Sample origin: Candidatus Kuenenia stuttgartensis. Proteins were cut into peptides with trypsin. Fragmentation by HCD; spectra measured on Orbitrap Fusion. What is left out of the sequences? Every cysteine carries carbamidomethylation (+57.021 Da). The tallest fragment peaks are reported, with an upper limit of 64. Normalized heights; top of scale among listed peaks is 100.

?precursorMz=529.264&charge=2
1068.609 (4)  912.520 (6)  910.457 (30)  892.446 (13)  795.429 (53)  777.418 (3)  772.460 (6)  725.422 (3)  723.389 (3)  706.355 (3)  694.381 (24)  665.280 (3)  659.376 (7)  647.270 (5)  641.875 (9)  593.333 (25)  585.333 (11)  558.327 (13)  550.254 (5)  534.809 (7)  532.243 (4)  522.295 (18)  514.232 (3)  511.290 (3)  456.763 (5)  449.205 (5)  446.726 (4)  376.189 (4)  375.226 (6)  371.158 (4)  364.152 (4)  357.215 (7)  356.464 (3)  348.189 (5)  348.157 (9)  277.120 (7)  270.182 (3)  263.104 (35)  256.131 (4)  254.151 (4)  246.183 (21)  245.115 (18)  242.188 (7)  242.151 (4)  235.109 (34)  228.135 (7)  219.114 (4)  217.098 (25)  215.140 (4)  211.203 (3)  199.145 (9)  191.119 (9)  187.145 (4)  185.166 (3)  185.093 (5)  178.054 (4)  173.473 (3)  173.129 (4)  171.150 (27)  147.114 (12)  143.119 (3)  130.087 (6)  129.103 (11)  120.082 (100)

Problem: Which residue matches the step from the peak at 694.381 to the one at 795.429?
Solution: The step is 101.048; threonine (T) has residue mass 101.048 and matches it.

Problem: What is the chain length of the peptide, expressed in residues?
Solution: 9 residues long.

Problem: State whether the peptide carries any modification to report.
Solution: No.

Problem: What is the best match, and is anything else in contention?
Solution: {"FDTTAFEVK": 0.99}

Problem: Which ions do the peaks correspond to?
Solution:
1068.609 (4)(?)  912.520 (6)(?)  910.457 (30)(y8)  892.446 (13)(y8-H2O)  795.429 (53)(y7)  777.418 (3)(y7-H2O)  772.460 (6)(?)  725.422 (3)(?)  723.389 (3)(?)  706.355 (3)(?)  694.381 (24)(y6)  665.280 (3)(?)  659.376 (7)(?)  647.270 (5)(?)  641.875 (9)(?)  593.333 (25)(y5)  585.333 (11)(?)  558.327 (13)(?)  550.254 (5)(?)  534.809 (7)(?)  532.243 (4)(?)  522.295 (18)(y4)  514.232 (3)(?)  511.290 (3)(?)  456.763 (5)(?)  449.205 (5)(internal TAFE)  446.726 (4)(y8-H2O++)  376.189 (4)(internal FEV)  375.226 (6)(y3)  371.158 (4)(?)  364.152 (4)(b3)  357.215 (7)(y3-H2O)  356.464 (3)(?)  348.189 (5)(?)  348.157 (9)(internal AFE)  277.120 (7)(internal FE)  270.182 (3)(?)  263.104 (35)(b2)  256.131 (4)(?)  254.151 (4)(?)  246.183 (21)(y2)  245.115 (18)(?)  242.188 (7)(?)  242.151 (4)(?)  235.109 (34)(a2)  228.135 (7)(?)  219.114 (4)(internal AF)  217.098 (25)(?)  215.140 (4)(?)  211.203 (3)(?)  199.145 (9)(?)  191.119 (9)(internal AF-CO)  187.145 (4)(?)  185.166 (3)(?)  185.093 (5)(?)  178.054 (4)(?)  173.473 (3)(?)  173.129 (4)(?)  171.150 (27)(?)  147.114 (12)(y1)  143.119 (3)(?)  130.087 (6)(y1-NH3)  129.103 (11)(y1-H2O)  120.082 (100)(immonium F)

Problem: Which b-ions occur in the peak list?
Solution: b2 and b3.

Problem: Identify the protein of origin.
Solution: 3-oxoacyl-[acyl-carrier-protein] synthase 2 (fabF, Q1PYH6, Kuenenia stuttgartiensis), residues 42 to 50.

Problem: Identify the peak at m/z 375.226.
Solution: Peak at m/z 375.226, assigned y3: the last 3 residues (EVK), charge 1+.